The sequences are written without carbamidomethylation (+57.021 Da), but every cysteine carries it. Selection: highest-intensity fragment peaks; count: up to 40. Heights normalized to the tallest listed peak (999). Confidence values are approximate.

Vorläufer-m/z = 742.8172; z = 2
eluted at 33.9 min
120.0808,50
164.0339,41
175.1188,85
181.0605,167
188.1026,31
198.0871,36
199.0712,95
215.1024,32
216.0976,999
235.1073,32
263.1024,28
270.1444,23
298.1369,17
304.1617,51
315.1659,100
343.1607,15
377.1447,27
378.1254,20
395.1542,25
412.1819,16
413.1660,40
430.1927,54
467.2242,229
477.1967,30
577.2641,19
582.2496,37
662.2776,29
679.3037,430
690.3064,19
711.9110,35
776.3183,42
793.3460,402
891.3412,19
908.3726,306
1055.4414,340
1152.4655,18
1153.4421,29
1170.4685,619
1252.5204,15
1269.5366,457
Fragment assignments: 120.0808 (Imm-F) | 175.1188 (y1) | 188.1026 (a2) | 198.0871 (b2-H2O) | 199.0712 (b2-NH3) | 215.1024 (internal VD) | 216.0976 (b2) | 235.1073 (internal DF-CO) | 263.1024 (internal DF) | 298.1369 (b3-NH3) | 304.1617 (y2) | 315.1659 (b3) | 343.1607 (internal QVD) | 377.1447 (internal FDN) | 412.1819 (b4-H2O) | 413.1660 (b4-NH3) | 430.1927 (b4) | 467.2242 (y3) | 477.1967 (internal VDFD) | 577.2641 (b5) | 582.2496 (y4) | 662.2776 (y5-NH3) | 679.3037 (y5) | 776.3183 (y6-NH3) | 793.3460 (y6) | 891.3412 (y7-NH3) | 908.3726 (y7) | 1055.4414 (y8) | 1152.4655 (y9-H2O) | 1153.4421 (y9-NH3) | 1170.4685 (y9) | 1252.5204 (y10-NH3) | 1269.5366 (y10)
Call: SQVDFDNPDYER [high]
Molecular formula: C63H89N17O25 | Theoretical neutral mass: 1483.6216 Da | Precursor mass error: -1.1 ppm | Explained intensity: 93% | Bonds covered: 10 of 11 | Organism: Homo sapiens | Precursor neutral mass: 1483.620 Da | Residues whose order the peaks leave open: S1-Q2

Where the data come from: Organism(s): Homo sapiens. Fragmentation: HCD.